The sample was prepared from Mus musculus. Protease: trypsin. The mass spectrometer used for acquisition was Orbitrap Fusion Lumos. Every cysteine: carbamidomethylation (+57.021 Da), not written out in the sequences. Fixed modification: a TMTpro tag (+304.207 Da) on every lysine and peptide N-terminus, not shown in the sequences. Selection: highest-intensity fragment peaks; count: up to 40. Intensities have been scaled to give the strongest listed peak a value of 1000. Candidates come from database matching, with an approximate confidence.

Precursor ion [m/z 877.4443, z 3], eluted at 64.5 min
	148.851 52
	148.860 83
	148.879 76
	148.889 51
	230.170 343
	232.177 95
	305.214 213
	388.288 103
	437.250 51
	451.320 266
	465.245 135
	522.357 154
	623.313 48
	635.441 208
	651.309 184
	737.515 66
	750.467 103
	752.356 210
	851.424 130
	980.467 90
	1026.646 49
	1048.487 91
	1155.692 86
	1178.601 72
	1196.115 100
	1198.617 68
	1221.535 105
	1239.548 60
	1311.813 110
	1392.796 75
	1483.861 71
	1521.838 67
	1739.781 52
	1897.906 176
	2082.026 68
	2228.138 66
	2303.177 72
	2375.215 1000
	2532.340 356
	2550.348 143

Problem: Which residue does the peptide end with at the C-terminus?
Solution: Lysine [K].

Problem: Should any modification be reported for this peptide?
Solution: Yes, report phosphorylation on S7.

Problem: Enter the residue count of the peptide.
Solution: Peptide length = 15 residues.

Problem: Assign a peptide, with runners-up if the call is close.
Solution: CGETVES[Phospho]GDEKDLAK, probability 99%

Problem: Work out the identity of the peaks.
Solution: intact tag 305.214; a1 437.250; y1 451.320; b1 465.245; y2 522.357; a3 623.313; y3 635.441; b3 651.309; y4 750.467; b4 752.356; b5 851.424; b6 980.467; b9-H3PO4 1221.535; y6 1311.813; y8 1483.861; b12-H3PO4 1897.906; b14-H3PO4 2082.026

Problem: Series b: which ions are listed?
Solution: b1, b3, b4, b5 and b6.

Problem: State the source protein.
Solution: Lariat debranching enzyme (Dbr1, Q923B1), residues 499 to 513.

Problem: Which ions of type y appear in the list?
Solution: y1, y2, y3, y4, y6 and y8.

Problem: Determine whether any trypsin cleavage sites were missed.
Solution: 1 (after K11).